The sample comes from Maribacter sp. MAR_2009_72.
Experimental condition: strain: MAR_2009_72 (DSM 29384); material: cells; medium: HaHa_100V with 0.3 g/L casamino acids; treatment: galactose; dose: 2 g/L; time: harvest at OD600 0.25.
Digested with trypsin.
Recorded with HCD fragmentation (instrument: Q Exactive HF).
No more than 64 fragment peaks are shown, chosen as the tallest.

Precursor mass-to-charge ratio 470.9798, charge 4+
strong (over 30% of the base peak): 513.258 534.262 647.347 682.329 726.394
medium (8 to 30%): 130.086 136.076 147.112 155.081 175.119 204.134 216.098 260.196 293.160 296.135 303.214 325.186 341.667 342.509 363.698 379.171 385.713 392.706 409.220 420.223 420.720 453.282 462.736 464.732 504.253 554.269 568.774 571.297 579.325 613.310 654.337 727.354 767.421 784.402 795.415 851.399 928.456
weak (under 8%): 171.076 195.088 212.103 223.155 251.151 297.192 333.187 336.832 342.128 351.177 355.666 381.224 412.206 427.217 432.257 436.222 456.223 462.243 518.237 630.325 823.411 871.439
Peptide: TGHIGFNEPGSHLNSGTR
Probability correct: 99%
Formula: C79H121N27O27 | Monoisotopic mass: 1879.8925 Da | Share of listed intensity explained: 50% | Cleavages seen: 13 of 17 | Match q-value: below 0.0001 | Residues whose order the peaks leave open: T1-H3, G5-F6, G16-T17
Labelled peaks:
  175.119 y1
  333.187 y3
  420.223 y4
  534.262 y5
  647.347 y6
  784.402 y7
  392.706 y7++
  871.439 y8
  436.222 y8++
  928.456 y9
  464.732 y9++
  513.258 y10++
  342.509 y10+++
  296.135 b3
  409.220 b4
  613.310 b6
  727.354 b7
  630.325 y6-NH3
  427.217 y8-H2O++
  456.223 y9-NH3++
  504.253 y10-H2O++
  568.774 y11-H2O++
  355.666 b7-NH3++
  381.224 a4
  155.081 internal PG
  195.088 internal GH
  223.155 internal HI-CO
  251.151 internal HI
  379.171 internal PGSH